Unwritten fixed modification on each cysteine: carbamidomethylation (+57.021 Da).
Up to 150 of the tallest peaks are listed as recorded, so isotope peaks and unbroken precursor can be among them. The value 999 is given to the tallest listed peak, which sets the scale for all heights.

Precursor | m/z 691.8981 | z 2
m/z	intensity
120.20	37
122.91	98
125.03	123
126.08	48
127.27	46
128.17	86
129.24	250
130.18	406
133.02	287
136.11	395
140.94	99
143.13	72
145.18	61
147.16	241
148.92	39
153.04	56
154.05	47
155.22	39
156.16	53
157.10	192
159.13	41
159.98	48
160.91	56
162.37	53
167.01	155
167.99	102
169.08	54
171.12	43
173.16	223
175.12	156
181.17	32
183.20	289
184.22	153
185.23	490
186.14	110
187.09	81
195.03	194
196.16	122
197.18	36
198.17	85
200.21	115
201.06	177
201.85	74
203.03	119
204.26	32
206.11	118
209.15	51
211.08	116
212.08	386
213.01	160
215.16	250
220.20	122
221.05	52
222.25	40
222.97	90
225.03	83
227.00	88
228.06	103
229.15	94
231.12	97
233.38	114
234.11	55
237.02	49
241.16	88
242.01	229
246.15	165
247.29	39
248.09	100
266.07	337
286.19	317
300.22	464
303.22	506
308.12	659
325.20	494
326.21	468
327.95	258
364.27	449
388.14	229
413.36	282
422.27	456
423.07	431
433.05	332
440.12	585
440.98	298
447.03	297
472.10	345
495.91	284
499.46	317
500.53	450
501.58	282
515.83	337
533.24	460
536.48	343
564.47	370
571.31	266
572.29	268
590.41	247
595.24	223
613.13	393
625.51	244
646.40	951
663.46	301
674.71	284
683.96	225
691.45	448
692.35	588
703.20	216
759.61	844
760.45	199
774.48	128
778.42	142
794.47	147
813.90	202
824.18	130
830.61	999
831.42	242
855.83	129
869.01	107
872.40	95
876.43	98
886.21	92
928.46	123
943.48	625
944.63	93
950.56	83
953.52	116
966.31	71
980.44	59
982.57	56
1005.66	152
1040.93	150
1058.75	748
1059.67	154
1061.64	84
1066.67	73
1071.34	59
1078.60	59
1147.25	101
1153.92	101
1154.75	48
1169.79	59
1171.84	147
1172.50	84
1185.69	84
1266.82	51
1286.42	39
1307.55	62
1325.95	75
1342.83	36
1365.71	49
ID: NPLDIAILTEGVK
Estimated probability: 0.99
PTMs: none
Chemical formula: C62H107N15O20
Calculated mass: 1381.7817 Da
Precursor mass error: -0.0 ppm
Intensity explained: 30%
Backbone bonds with an ion: 10 of 12
Protein: Glucose-methanol-choline oxidoreductase N-terminal domain-containing protein (FOXG_09774, A0A0J9VCC2)
Neutral mass: 1381.782 Da
Peak assignments: 147.16 is y1+ +K, 246.15 is y2+ +V, 303.22 is y3+ +G, 533.24 is y5+ +TE, 646.40 is y6+ +L, 759.61 is y7+ +I, 830.61 is y8+ +A, 943.48 is y9+ +I, 1058.75 is y10+ +D, 1171.84 is y11+ +L, 212.08 is b2+ +NP, 325.20 is b3+ +L, 440.12 is b4+ +D, 195.03 is b2-NH3+, 308.12 is b3-NH3+, 422.27 is b4-H2O+, 760.45 is y7+ 13C, 831.42 is y8+ 13C, 944.63 is y9+ 13C, 1059.67 is y10+ 13C

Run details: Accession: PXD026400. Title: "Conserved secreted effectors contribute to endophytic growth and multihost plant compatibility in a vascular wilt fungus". The sample comes from Fusarium oxysporum f. sp. lycopersici 4287. Sample conditions: strain: 4287; extract: secreted proteins, 3 kDa cutoff concentrate, in-gel trypsin digest. Peptides were generated by digestion with trypsin. MS instrument: LTQ Orbitrap Elite. Low-resolution MS/MS; allow 0.5 m/z on fragment masses.